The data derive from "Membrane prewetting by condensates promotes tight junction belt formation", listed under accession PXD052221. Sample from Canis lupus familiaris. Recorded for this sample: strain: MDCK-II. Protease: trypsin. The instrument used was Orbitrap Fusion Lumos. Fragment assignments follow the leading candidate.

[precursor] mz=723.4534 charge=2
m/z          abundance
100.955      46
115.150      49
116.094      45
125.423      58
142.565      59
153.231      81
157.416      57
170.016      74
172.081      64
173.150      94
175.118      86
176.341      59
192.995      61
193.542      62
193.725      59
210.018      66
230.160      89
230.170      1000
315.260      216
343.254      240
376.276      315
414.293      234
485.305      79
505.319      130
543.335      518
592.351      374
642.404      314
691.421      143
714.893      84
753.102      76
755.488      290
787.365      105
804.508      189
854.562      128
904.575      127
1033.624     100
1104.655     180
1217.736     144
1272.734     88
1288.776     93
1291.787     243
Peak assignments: 376.276 [y1], 505.319 [y2], 592.351 [y3], 691.421 [y4], 804.508 [y5], 343.254 [b1], 414.293 [b2], 543.335 [b3], 642.404 [b4], 755.488 [b5], 854.562 [b6], 315.260 [a1], 230.170 [intact tag]
ID: [TMT6plex]-LAEVLVSEK[TMT6plex]
Assignment confidence: 99%
Close rivals: none found
PTMs: a TMT 6/10/11-plex tag on the N-terminus and a TMT 6/10/11-plex tag on K9
Chemical formula: C60[13C]8H118N12[15N]2O19
Monoisotopic mass: 1444.8907 Da
Error: +1.1 ppm
Matched intensity: 63%
Bonds covered: 8 of 8
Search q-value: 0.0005
From protein: Ajuba LIM protein (AJUBA, A0A8C0P126)
Residues: 709-717
Neutral mass: 1444.892 Da